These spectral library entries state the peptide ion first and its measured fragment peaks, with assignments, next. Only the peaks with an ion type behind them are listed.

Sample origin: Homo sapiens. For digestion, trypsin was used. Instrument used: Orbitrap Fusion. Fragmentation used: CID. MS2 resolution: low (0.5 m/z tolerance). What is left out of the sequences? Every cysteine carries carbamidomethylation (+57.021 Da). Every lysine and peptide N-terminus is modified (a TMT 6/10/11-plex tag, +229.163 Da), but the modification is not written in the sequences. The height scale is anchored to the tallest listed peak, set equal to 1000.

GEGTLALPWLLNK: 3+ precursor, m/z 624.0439
[1000.58,60] y6+i
[999.59,79] y6
[871.43,411] b7
[853.57,70] b7-H2O
[792.54,54] y12(2+)
[758.48,107] b6
[691.25,654] b11(2+)
[634.69,604] b10(2+)
[618.16,249] p-H2O(3+)
[604.33,113] y3+i
[603.34,303] y3
[577.92,145] b9(2+)
[546.28,146] a4
[500.50,527] y6(2+)
[490.35,377] y2
[484.83,93] b8(2+)
[436.71,62] b7(2+)
[379.87,63] b6(2+)
[377.28,65] y1+i
[376.25,1000] y1
Conf.: 99%